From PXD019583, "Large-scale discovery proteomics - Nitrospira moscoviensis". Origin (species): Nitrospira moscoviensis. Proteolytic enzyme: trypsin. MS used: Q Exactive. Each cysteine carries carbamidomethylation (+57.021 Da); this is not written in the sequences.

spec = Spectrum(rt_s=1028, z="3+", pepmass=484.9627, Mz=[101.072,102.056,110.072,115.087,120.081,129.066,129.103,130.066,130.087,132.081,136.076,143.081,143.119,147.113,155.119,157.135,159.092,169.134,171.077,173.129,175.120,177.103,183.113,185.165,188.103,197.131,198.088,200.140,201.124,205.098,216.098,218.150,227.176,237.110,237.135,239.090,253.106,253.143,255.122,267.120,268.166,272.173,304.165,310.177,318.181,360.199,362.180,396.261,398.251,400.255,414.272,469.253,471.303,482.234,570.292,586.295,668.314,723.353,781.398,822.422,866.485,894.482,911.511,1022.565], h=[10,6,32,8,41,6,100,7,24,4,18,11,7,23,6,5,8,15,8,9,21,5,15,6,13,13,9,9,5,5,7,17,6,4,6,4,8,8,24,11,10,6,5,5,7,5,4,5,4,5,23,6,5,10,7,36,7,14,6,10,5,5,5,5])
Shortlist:
* QVDRWILKPVAK, probability 90%
Mass error: +3.4 ppm | Backbone bonds with an ion: 4 of 11 | Protein match: Putative VacJ-like lipoprotein (NITMOv2_4549, A0A0K2GJ00) | Measured neutral mass: 1451.866 Da
Matched peaks: 101.072 a1+, 129.103 y1-H2O+, 130.087 y1-NH3+, 147.113 y1+, 159.092 imm(W), 200.140 a2+, 201.124 y2-NH3+, 218.150 y2+, 268.166 PVA internal, 396.261 y4-H2O+, 414.272 y4+, 482.234 b4-NH3+, 668.314 b5-NH3+, 781.398 b6-NH3+, 894.482 b7-NH3+, 911.511 b7+, 1022.565 b8-NH3+